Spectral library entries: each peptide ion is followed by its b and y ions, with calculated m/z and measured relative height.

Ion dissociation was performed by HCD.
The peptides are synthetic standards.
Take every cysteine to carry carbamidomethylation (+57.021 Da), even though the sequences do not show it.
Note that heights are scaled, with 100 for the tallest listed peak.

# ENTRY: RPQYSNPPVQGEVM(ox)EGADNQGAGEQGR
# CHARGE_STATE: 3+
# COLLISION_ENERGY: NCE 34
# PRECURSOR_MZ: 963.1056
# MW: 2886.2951
m/z	int	annotation
175.119	83	y1
546.263	26	y5
612.810	19	b11^2
674.322	48	y7
746.358	100	b6
916.423	32	y9
1031.450	34	y10
1039.532	60	b9
1159.509	36	y12
1288.551	41	y13
1353.655	28	b12
//

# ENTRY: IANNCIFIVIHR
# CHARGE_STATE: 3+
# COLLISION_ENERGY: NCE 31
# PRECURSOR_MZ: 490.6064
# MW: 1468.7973
m/z	int	annotation
156.593	2	y2^2
175.119	100	y1
185.128	47	b2
213.135	8	y3^2
312.178	45	y2
319.211	12	y5^2
392.745	8	y6^2
425.262	52	y3
524.330	67	y4
573.245	10	b5
637.414	67	y5
643.345	8	y10^2
648.350	4	b11^2
678.864	10	y11^2
784.483	76	y6
833.397	7	b7
897.567	18	y7
946.482	5	b8
1057.598	12	y8
//

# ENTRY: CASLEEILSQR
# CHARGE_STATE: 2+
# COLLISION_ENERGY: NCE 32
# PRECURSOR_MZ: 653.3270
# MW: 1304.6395
m/z	int	annotation
175.119	51	y1
232.075	67	b2
303.178	15	y2
319.107	61	b3
390.210	47	y3
432.191	4	b4
437.735	2	y7^2
503.294	47	y4
616.378	26	y5
690.276	3	b6
745.420	56	y6
874.463	100	y7
987.547	30	y8
1003.477	2	b9
1074.579	87	y9
1145.616	19	y10
//

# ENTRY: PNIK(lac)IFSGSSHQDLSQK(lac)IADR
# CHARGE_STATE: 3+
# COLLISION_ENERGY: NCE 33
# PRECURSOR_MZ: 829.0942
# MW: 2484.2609
m/z	int	annotation
175.119	30	y1
212.103	100	b2
290.146	7	y2
325.187	41	b3
361.183	18	y3
474.267	14	y4
525.303	35	b4
620.820	2	b11^2
638.387	8	b5
674.383	11	y5
684.849	3	b12^2
691.855	17	y11^2
735.371	5	y12^2
742.362	3	b13^2
778.887	2	y13^2
798.904	4	b14^2
802.442	13	y6
807.398	15	y14^2
842.420	5	b15^2
850.914	25	y15^2
889.474	34	y7
906.450	2	b16^2
924.448	54	y16^2
980.990	46	y17^2
1002.558	28	y8
1006.508	2	b17^2
1081.048	36	y18^2
1117.585	49	y9
1137.590	16	y19^2
1194.611	7	y20^2
1245.643	38	y10
1382.702	10	y11
1469.734	8	y12
1556.766	3	y13
1613.788	7	y14
1700.820	7	y15
1847.888	7	y16
1960.972	2	y17
//

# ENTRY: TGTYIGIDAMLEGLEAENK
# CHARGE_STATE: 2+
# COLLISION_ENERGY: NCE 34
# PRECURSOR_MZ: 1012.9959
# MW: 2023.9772
m/z	int	annotation
147.113	13	y1
159.076	16	b2
260.124	69	b3
261.156	36	y2
390.198	14	y3
423.187	28	b4
461.235	44	y4
536.271	13	b5
590.278	38	y5
593.293	11	b6
703.362	12	y6
706.377	4	b7
760.384	67	y7
889.426	40	y8
1002.510	41	y9
1133.551	29	y10
1204.588	31	y11
1319.615	59	y12
1432.699	11	y13
1489.720	100	y14
1602.804	16	y15
//

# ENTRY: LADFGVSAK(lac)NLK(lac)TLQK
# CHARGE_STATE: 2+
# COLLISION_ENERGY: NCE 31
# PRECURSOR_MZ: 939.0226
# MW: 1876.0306
m/z	int	annotation
147.113	18	y1
185.128	23	b2
275.171	26	y2
300.155	69	b3
388.255	24	y3
447.224	6	b4
489.303	55	y4
504.245	17	b5
538.275	1	b10^2
558.835	1	y8^2
603.314	20	b6
687.404	2	y11^2
689.419	24	y5
690.346	6	b7
761.383	6	b8
789.448	3	y13^2
802.503	14	y6
916.546	32	y7
961.499	2	b9
1075.542	1	b10
1116.662	41	y8
1187.699	20	y9
1188.626	2	b11
1274.731	100	y10
1373.800	8	y11
1430.821	27	y12
1577.890	2	y13
1692.917	2	y14
//

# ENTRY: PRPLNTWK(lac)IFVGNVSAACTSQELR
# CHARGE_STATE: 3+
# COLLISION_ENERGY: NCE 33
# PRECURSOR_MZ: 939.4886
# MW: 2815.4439
m/z	int	annotation
175.119	33	y1
254.161	33	b2
288.203	32	y2
417.246	8	y3
464.298	6	b4
533.296	100	b8^2
545.304	4	y4
578.341	11	b5
589.838	54	b9^2
632.336	26	y5
663.372	27	b10^2
679.389	13	b6
712.906	8	b11^2
733.384	29	y6
798.438	9	b13^2
847.972	11	b14^2
865.468	24	b7
976.499	8	y17^2
1065.584	54	b8
1120.062	16	y19^2
1178.668	70	b9
1221.589	4	y11
1325.736	35	b10
1392.654	24	y13
1424.805	17	b11
1481.826	10	b12
1595.869	13	b13
//

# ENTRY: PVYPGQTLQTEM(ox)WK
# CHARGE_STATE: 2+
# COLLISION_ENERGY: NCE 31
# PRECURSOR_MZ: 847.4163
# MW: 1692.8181
m/z	int	annotation
147.113	24	y1
197.128	100	b2
333.192	6	y2
360.192	24	b3
457.245	5	b4
480.228	9	y3
514.266	1	b5
609.270	1	y4
642.325	5	b6
667.824	18	y11^2
743.372	2	b7
749.356	13	y12^2
856.456	2	b8
951.460	6	y7
984.515	1	b9
1052.508	6	y8
1180.567	1	y9
1214.605	3	b11
1237.588	5	y10
1334.641	21	y11
1497.704	3	y12
1596.773	1	y13
//